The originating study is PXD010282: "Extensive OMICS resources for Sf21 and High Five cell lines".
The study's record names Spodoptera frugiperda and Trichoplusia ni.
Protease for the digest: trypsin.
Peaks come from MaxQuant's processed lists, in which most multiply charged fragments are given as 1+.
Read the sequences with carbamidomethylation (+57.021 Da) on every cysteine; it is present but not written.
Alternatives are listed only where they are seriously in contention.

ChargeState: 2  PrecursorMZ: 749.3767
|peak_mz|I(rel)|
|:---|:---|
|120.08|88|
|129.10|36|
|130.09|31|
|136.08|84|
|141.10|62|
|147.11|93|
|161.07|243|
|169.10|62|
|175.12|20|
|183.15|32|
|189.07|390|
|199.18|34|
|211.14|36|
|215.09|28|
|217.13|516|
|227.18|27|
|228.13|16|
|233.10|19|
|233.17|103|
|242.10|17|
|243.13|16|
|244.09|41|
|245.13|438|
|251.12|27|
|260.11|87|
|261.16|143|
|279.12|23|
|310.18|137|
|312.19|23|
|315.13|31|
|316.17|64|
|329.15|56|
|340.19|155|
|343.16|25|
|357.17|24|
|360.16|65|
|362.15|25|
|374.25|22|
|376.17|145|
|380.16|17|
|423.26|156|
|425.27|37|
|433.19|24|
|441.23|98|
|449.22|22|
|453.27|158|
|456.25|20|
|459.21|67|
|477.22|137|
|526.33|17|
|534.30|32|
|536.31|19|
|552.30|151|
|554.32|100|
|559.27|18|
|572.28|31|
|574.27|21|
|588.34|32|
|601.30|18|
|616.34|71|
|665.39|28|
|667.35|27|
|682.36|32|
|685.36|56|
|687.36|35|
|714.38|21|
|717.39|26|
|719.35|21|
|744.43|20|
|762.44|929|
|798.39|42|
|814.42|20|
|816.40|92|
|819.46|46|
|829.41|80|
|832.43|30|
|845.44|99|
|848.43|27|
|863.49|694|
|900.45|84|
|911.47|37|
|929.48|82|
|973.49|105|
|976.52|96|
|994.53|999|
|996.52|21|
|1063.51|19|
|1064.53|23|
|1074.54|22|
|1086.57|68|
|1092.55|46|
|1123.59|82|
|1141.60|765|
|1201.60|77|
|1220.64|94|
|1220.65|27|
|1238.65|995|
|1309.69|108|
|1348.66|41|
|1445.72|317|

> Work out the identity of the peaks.
y1 +K	147.11
y2 +Y	310.18
y3 +L	423.26
y4 +E	552.30
y5 +I	665.39
y6 +P	762.44
y7 +T	863.49
y8 +M	994.53
y9 +F	1141.60
y10 +P	1238.65
y11 +A	1309.69
b2 +GM	189.07
b3 +A	260.11
y1-H2O	129.10
y1-NH3	130.09
y4-H2O	534.30
y6-H2O	744.43
y8-H2O	976.52
y9-H2O	1123.59
y10-H2O	1220.64
b3-H2O	242.10
a2	161.07
int(AP-CO)	141.10
int(AP)	169.10
int(PI-CO)	183.15
int(PI)	211.14
int(MT-H2O)	215.09
int(PF-CO)	217.13
int(MT)	233.10
int(IE)	243.13
int(PF)	245.13
int(FM-CO)	251.12
int(FM)	279.12
int(APF)	316.17
int(PIE)	340.19
int(FMT-H2O)	362.15
int(PFM)	376.17
int(FMT)	380.16
int(TPIE)	441.23
int(PIEL)	453.27
int(PFMT)	477.22
int(PFMTP)	574.27
int(PIELY)	616.34
int(PFMTPI)	687.36
immonium F	120.08
immonium Y	136.08

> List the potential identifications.
GMAPFMTPIELYK, 99%

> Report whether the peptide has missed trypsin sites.
Missed cleavages: none.